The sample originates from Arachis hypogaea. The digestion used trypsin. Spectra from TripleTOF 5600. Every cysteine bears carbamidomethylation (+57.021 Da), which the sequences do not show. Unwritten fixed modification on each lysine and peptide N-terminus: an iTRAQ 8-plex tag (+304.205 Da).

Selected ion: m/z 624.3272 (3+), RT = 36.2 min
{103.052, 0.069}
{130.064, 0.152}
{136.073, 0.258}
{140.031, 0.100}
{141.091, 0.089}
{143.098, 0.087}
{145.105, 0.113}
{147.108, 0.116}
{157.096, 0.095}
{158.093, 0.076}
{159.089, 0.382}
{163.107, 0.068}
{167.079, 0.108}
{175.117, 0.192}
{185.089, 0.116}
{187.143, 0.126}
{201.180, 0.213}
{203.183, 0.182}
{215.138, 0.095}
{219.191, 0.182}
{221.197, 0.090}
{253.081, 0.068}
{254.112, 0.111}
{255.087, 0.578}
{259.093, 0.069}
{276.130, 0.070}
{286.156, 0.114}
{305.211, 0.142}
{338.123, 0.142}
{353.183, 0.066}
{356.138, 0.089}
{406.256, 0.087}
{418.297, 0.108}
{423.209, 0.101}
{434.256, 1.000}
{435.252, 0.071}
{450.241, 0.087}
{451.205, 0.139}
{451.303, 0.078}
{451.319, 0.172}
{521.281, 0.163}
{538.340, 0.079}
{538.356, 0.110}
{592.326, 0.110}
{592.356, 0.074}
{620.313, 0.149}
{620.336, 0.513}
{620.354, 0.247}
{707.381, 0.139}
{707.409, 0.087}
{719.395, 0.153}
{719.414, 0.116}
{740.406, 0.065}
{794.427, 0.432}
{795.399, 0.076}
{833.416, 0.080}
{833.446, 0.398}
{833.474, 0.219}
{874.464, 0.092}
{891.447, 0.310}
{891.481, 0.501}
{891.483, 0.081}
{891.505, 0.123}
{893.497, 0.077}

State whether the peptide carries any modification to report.
No reportable modification.

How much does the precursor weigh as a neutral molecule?
1869.960 Da, from (m/z − 1.00728) × 3.

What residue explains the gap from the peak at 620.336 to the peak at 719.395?
Taking the difference yields 99.059, in agreement with valine (V), residue mass 99.068.

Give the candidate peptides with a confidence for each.
* EWVNFPSSVAFQR | 0.99

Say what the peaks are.
175.117 y1; 450.241 y3; 521.281 y4; 620.354 y5; 707.381 y6; 794.427 y7; 891.481 y8; 434.256 b1; 620.336 b2; 719.395 b3; 833.446 b4; 158.093 y1-NH3; 286.156 y2-NH3; 406.256 a1; 159.089 immonium W; 305.211 tag ion

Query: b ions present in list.
b1, b2, b3 and b4.

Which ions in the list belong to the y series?
y1, y3, y4, y5, y6, y7 and y8.

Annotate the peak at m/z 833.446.
The peak at m/z 833.446 is the ion b4, which here means the first 4 residues (EWVN), charge 1+.

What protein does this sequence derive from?
UDP-rhamnose:rhamnosyltransferase 1 (Ahy_B02g057372, A0A445ABX8), residues 170 to 182 (shared; other genes: 2).